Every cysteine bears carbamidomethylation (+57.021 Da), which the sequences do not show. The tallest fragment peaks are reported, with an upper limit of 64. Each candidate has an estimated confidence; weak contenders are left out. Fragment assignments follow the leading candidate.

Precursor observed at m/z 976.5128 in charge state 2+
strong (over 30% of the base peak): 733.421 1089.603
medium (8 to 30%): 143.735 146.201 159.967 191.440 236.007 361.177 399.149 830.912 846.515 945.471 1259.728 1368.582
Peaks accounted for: y7 (733.421); y8 (846.515); y10 (1089.603); y12 (1259.728)
Match: IGETEYGIGWLPLGGYVK
Estimated confidence: low
Alternatives: none in contention
Measured neutral mass: 1951.011 Da

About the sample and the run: The sample analysed here came from Flavobacterium johnsoniae. Recorded for this sample: strain: CJ1827 (streptomycin-resistant derivative of ATCC 17061); material: cell lysate; medium: Casitone Yeast Extract (CYE); extract: anti-GFP co-immunoprecipitation after DSSO cross-linking. Protein digestion was performed with trypsin. Spectra from Q Exactive Plus. Note that fragments of known charge are reported as if singly charged.